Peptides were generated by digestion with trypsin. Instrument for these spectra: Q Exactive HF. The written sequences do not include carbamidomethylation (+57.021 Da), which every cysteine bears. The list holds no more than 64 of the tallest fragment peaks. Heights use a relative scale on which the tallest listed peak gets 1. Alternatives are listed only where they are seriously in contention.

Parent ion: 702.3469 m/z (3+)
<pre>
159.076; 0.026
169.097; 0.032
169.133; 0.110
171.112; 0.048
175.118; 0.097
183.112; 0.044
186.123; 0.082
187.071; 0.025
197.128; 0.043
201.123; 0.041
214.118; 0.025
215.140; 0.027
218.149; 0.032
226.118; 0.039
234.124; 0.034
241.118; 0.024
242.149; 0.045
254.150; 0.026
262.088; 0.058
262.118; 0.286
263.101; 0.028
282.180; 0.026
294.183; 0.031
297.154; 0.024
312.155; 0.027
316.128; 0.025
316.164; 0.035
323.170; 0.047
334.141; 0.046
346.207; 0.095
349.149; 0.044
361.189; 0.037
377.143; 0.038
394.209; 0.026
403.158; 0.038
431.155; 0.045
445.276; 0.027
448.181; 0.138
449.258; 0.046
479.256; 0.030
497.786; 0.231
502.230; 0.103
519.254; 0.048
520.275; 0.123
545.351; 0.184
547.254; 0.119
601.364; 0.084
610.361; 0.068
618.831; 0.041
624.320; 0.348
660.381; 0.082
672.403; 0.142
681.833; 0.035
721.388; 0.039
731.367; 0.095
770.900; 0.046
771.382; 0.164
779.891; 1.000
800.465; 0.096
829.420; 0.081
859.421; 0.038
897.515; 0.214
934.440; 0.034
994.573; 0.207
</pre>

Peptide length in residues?
A total of 19 residues.

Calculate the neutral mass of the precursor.
(m/z − 1.00728) × 3 = 2104.019 Da.

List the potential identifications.
ADFNVPVDNGSITDDTRIR, high, 99%

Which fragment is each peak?
y1 (175.118); y4 (545.351); y5 (660.381); y11^2 (624.320); y12^2 (681.833); y13^2 (731.367); y14^2 (779.891); y15^2 (829.420); b2 (187.071); b3 (334.141); b4 (448.181); b5 (547.254); y7-17 (859.421); y14-17^2 (771.382); b3-18 (316.128); b4-17 (431.155); a2 (159.076); a5 (519.254); internal-VP-28 (169.133); internal-SI-18 (183.112); internal-NV-28 (186.123); internal-VP (197.128); internal-SI (201.123); internal-NV (214.118); internal-IT (215.140); internal-FN-28 (234.124); internal-FN (262.118); internal-DF (263.101); internal-PVD (312.155); internal-FNV (361.189); internal-DFN (377.143)

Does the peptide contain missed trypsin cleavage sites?
Total missed: 1 (after R17).

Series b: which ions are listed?
b2, b3, b4 and b5.